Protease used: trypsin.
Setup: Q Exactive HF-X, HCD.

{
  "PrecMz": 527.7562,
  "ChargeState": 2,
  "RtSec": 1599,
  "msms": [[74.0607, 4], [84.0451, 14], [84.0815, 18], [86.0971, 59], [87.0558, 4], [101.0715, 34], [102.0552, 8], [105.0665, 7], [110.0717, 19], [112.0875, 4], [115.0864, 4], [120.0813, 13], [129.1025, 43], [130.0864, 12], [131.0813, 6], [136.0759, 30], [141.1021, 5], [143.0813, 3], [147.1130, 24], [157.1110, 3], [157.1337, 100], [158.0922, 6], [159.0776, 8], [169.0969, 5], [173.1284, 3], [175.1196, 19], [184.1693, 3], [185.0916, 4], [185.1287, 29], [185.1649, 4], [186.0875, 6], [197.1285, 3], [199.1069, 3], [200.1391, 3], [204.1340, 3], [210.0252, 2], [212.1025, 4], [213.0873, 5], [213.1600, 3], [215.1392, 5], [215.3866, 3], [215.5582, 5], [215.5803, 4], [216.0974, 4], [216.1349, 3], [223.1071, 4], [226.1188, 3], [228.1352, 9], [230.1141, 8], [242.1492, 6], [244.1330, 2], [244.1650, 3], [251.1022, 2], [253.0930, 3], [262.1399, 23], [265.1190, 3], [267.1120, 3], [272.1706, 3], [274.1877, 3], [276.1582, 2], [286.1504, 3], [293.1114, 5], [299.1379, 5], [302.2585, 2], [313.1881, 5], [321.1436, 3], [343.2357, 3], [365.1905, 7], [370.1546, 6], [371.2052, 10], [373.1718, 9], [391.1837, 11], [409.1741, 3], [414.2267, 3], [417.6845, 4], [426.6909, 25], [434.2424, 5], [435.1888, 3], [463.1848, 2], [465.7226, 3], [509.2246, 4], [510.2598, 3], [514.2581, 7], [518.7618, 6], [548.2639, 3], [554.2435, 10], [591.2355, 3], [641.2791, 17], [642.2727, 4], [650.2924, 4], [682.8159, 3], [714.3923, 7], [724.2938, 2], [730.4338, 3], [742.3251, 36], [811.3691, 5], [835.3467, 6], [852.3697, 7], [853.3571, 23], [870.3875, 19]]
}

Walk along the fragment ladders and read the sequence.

With a charge of 2+, the precursor at m/z 527.7562 amounts to 1053.498 Da as a neutral molecule.

y ladder from the C-terminus, baseline water + proton = 19.018:
y1 147.1130: +128.0952 = K
y2 262.1399: +115.0269 = D
y3 391.1837: +129.0438 = E
y4 554.2435: +163.0598 = Y
y5 641.2791: +87.0356 = S
y6 742.3251: +101.0460 = T
y7 870.3875: +128.0624 = Q
MH+ - last y ion: 184.12 = a gap, perhaps A + L/I

b fragments, read from the N-terminus, starting with one proton (1.007):
b2 185.1287: +184.1214 = a gap, perhaps A + L/I
b3 313.1881: +128.0594 = Q

From these steps alone: <184.1214>QTSYEDK.

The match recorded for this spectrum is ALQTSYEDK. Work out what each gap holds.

The gap of 184.1214 is AL, calculated 184.121.
The whole peptide comes to 1053.498 Da, against 1053.498 measured.

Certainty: 99%
What each peak is:
74.06  imm. T
84.05  imm. E-H2O
84.08  imm. K-NH3
86.10  imm. L/I
101.07  imm. Q
102.06  imm. E
129.10  y(1)-H2O
130.09  y(1)-NH3
136.08  imm. Y
147.11  y(1)
157.13  a(2)
185.13  b(2)
212.10  internal QT-H2O
223.11  internal SY-CO
230.11  internal QT
242.15  internal LQ
244.13  y(2)-H2O
251.10  internal SY
262.14  y(2)
265.12  internal YE-CO
293.11  internal YE
313.19  b(3)
321.14  y(5)^2+
373.17  y(3)-H2O
391.18  y(3)
426.69  y(7)-H2O^2+
554.24  y(4)
641.28  y(5)
742.33  y(6)
852.37  y(7)-H2O
853.36  y(7)-NH3
870.39  y(7)